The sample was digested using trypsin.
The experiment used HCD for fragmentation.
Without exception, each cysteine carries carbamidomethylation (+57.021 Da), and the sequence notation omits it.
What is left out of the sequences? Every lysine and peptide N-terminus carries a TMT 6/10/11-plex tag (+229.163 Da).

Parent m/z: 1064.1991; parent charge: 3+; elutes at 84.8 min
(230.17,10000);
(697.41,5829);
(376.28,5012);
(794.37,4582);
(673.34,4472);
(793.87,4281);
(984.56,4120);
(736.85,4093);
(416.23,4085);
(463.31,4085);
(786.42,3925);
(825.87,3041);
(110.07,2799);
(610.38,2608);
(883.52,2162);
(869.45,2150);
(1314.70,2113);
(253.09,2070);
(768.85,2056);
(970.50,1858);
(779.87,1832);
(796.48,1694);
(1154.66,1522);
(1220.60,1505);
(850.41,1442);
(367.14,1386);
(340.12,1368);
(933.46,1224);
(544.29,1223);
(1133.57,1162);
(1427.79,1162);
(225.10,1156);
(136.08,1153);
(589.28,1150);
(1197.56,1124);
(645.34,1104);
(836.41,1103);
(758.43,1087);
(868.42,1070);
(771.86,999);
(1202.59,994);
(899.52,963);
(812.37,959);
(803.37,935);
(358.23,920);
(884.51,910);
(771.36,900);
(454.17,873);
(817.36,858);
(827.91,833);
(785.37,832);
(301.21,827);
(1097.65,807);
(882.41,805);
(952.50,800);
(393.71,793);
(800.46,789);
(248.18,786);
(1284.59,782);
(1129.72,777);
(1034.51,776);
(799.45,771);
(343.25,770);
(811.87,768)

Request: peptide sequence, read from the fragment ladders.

A precursor at m/z 1064.1991 with charge 3+ means a neutral mass of 3189.575 Da.

The y ions, taken from the C-terminus, build up from water plus a proton (19.018):
y1 376.28: +357.26 = K(+229.16)
y2 463.31: +87.03 = S
y3 610.38: +147.07 = F
y4 697.41: +87.03 = S
y5 796.48: +99.07 = V
y7 984.56: +188.08 = a gap, perhaps G + M, or S + T
y8 1097.65: +113.09 = L/I
y9 1154.66: +57.01 = G
y10 1314.70: +160.04 = C(+57.02)
y11 1427.79: +113.09 = L/I
From: last y ion; to: whole peptide (MH+); difference: 1762.79 = an unresolved gap

The b-ion series, read from the N-terminus, with a start of 1.007 (one proton):
b1 301.21: +300.20 = A with the terminal +229.16
b2 416.23: +115.02 = D
b3 544.29: +128.06 = Q
b4 673.34: +129.05 = E
b5 786.42: +113.08 = L/I
b6 933.46: +147.04 = M(+15.99)
b7 1034.51: +101.05 = T
b8 1197.56: +163.05 = Y
b9 1284.59: +87.03 = S

The complement of y 1427.79 lies 479.21 from b 1284.59: an unresolved gap

Reading, N- to C-terminus: ADQELM(+15.99)TYS[479.21 Da]LCGL[188.08 Da]VSFSK (unresolved stretches are given as masses). Mass does not tell L from I, so L stands for either.

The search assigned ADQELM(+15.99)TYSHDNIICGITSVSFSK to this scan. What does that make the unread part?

479.21 Da is HDNI, whose residues add up to 479.213.
188.08 Da is TS, whose residues add up to 188.080.
The whole peptide comes to 3189.573 Da, against 3189.575 measured.

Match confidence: confident
What each peak is: {"110.07": "imm H", "136.08": "imm Y", "225.10": "internal SH", "230.17": "intact tag", "253.09": "internal HD", "301.21": "b_1", "340.12": "internal SHD", "367.14": "internal HDN", "376.28": "y_1", "416.23": "b_2", "454.17": "internal SHDN", "463.31": "y_2", "544.29": "b_3", "610.38": "y_3", "645.34": "a_4", "673.34": "b_4", "697.41": "y_4", "758.43": "a_5", "768.85": "b_11^2", "786.42": "b_5", "796.48": "y_5", "825.87": "b_12^2", "882.41": "b_13^2", "933.46": "b_6", "970.50": "b_7-CH4SO", "984.56": "y_7", "1034.51": "b_7", "1097.65": "y_8", "1133.57": "b_8-CH4SO", "1154.66": "y_9", "1197.56": "b_8", "1220.60": "b_9-CH4SO", "1284.59": "b_9", "1314.70": "y_10", "1427.79": "y_11"}